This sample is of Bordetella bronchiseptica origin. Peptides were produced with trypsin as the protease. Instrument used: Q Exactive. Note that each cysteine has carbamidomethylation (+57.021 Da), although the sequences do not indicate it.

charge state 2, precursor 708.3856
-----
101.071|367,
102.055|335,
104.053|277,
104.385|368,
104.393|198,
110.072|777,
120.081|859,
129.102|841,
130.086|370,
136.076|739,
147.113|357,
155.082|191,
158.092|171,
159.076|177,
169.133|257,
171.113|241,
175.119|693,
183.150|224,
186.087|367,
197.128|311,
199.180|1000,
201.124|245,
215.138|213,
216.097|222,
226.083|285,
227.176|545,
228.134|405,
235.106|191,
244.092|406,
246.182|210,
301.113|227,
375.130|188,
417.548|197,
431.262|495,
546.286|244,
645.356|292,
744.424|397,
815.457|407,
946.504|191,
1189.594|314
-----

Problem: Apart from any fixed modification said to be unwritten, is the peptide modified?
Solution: No, there is none to report.

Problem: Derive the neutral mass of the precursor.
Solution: It comes to 1414.757 Da, via (m/z − 1.00728) × 2.

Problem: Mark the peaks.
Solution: 147.11 (y1), 246.18 (y2), 431.26 (y4), 546.29 (y5), 645.36 (y6), 744.42 (y7), 815.46 (y8), 946.50 (y9), 1189.59 (y11), 227.18 (b2), 129.10 (y1-H2O), 130.09 (y1-NH3), 199.18 (a2), 301.11 (internal DGQ), 101.07 (imm. Q), 102.06 (imm. E), 104.05 (imm. M)

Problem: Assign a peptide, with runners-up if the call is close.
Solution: LINEMAVVDGQVK
Estimated probability: 99%

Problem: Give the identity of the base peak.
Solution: mz=199.180; ion=a2; description=the first 2 residues (LI), charge 1+, minus CO